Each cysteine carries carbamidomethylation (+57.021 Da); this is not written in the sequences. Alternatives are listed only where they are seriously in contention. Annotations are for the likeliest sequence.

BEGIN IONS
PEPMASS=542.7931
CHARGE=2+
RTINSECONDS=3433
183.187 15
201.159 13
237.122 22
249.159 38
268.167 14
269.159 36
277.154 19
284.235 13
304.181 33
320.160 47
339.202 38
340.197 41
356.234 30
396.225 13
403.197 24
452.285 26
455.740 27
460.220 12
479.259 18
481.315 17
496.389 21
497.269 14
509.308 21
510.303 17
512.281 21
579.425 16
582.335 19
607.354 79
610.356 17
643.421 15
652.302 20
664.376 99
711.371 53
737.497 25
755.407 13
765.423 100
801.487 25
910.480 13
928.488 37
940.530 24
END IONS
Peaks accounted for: 269.159: y(2) +IH; 340.197: y(3) +A; 510.303: y(5) +GL; 607.354: y(6) +P; 304.181: y(6)++; 664.376: y(7) +G; 765.423: y(8) +T; 928.488: y(9) +Y; 320.160: b(2) +[Carbamyl]-LY; 910.480: y(9)-H2O; 455.740: y(9)-H2O++; 403.197: b(3)-H2O; 460.220: b(4)-H2O; 268.167: PGL internal; 339.202: PGLA internal; 452.285: PGLAI internal
Match: [Carbamyl]-LYTGPGLAIH
How sure: secure
Runners-up: none found
Mods: carbamylation on the N-terminus
Share of listed intensity explained: 56%
Bond coverage: 7 of 9
Protein match: BUB3-interacting and GLEBS motif-containing protein ZNF207 (ZNF207, O43670)
Residues: 44-53

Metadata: Material from Homo sapiens was analysed. Experimental condition: strain: BT-474; material: cultured breast cancer cells; extract: full proteome, hydrophilic strong anion exchange fractionation; fraction: 9. Fragmentation used: HCD.